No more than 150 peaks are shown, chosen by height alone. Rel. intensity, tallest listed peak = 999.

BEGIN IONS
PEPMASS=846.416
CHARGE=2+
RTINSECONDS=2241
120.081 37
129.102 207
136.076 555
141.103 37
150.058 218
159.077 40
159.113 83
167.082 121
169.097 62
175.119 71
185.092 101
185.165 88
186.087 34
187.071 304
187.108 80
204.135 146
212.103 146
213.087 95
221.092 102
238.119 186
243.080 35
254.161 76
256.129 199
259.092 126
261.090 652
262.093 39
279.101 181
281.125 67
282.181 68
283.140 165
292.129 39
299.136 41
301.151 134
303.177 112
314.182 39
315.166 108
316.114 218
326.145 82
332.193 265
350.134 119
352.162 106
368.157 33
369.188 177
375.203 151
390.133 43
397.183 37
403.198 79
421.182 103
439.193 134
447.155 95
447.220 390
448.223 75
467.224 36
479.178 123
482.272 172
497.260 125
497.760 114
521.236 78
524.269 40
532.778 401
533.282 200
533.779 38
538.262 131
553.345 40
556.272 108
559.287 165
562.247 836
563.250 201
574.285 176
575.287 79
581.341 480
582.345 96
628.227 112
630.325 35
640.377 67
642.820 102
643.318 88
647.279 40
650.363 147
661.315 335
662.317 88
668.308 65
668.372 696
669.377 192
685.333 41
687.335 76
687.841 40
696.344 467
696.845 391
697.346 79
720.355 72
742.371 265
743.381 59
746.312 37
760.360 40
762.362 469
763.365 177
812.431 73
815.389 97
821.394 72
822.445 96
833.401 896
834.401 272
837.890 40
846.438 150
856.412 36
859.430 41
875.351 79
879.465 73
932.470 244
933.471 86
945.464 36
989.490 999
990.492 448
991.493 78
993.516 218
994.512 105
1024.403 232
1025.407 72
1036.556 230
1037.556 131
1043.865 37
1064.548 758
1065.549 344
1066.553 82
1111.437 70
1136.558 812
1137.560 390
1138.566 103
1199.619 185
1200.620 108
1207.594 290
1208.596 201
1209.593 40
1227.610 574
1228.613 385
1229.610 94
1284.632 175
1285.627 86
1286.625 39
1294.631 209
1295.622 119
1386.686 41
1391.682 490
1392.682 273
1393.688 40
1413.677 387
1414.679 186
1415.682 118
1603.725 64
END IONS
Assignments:
ion	m/z
imm F	120.081
y1-H2O	129.102
int SA	159.077
a2	159.113
int PS-H2O	167.082
b2-H2O	169.097
int PS	185.092
int QG	186.087
b2	187.108
y2	204.135
int NP	212.103
int PSA-H2O	238.119
int PSA	256.129
int SNP-H2O	281.125
b3-H2O	283.140
int SNP	299.136
b3	301.151
y3-H2O	314.182
y3-NH3	315.166
y3	332.193
int AFGV	375.203
int PSAF	403.198
y4	447.220
y4 isotope	448.223
b5-H2O	467.224
b6-H2O	538.262
b6	556.272
int PSAFGV	559.287
y5	562.247
y5 isotope	563.250
y6	661.315
y6 isotope	662.317
b7-H2O	685.333
y14-H2O 2+	687.335
y14-H2O 2+ isotope	687.841
y14 2+	696.344
y14 2+ isotope	696.845
y14 2+ 2nd isotope	697.346
b8	760.360
y7	762.362
y7 isotope	763.365
y8-H2O	815.389
y8	833.401
y8 isotope	834.401
b9	859.430
y9	932.470
y9 isotope	933.471
y10	989.490
y10 isotope	990.492
y10 2nd isotope	991.493
y11	1136.558
y11 isotope	1137.560
y11 2nd isotope	1138.566
y12	1207.594
y12 isotope	1208.596
y12 2nd isotope	1209.593
b13-H2O	1227.610
b13-H2O isotope	1228.613
b13-H2O 2nd isotope	1229.610
y13	1294.631
y14	1391.682
y14 isotope	1392.682
y14 2nd isotope	1393.688
Proposed peptides:
* VSNPSAFGVATVN[Deamidated]DQGK	confident
Theoretical neutral mass: 1690.8162 Da
Explained intensity: 52%
Bonds covered: 14 of 16
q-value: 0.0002
Protein: Glucose-1-phosphate thymidylyltransferase (rfbA, Q55689)
Position in protein: 164-180
Protein's organism: Synechocystis sp.
Order not fixed by the main ion series: V1-S2, G16-K17

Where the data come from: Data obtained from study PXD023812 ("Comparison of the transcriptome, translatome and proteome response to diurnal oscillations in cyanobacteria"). Origin (species): Synechocystis sp. PCC 6803 substr. GT-I. Recorded for this sample: strain: PCC 6803 substrain GT-I; material: cells; medium: BG-11; setting: turbidostat photobioreactor, artificial day-night light regime, 7% CO2. The digesting enzyme was trypsin. The mass spectrometer used was Q Exactive HF, with HCD as the fragmentation method.